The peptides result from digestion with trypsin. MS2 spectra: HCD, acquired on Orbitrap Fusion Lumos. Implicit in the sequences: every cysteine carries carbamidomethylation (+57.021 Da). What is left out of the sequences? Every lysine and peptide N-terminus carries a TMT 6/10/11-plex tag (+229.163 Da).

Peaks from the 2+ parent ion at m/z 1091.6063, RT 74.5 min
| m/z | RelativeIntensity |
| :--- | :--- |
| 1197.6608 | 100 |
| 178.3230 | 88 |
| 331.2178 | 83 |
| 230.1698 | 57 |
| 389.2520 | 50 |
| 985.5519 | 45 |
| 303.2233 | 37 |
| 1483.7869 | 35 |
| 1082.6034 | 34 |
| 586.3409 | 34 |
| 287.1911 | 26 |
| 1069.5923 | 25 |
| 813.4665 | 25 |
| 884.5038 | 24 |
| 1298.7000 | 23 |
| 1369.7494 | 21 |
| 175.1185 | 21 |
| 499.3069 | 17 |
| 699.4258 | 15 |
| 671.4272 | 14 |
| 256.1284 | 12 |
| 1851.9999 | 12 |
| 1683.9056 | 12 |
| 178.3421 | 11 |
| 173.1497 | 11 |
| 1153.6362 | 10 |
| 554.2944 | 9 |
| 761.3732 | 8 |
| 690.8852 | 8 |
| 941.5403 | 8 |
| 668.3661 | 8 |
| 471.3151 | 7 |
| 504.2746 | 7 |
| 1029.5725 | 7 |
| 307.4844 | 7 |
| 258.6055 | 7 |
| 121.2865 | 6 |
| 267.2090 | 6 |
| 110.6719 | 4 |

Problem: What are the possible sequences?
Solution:
1. TPASINATPANINLADLTR	99%

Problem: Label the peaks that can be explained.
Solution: [(175.1185, "y1"), (230.1698, "tag ion"), (256.1284, "internal-PAS"), (303.2233, "a1"), (331.2178, "b1"), (389.2520, "y3"), (471.3151, "a3"), (499.3069, "b3"), (504.2746, "y4"), (554.2944, "internal-PASINA"), (586.3409, "b4"), (671.4272, "a5"), (699.4258, "b5"), (813.4665, "b6"), (884.5038, "b7"), (985.5519, "b8"), (1029.5725, "y9"), (1082.6034, "b9"), (1153.6362, "b10"), (1197.6608, "y11"), (1298.7000, "y12"), (1369.7494, "y13"), (1483.7869, "y14"), (1683.9056, "y16"), (1851.9999, "y18")]

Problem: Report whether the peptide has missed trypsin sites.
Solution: No, none.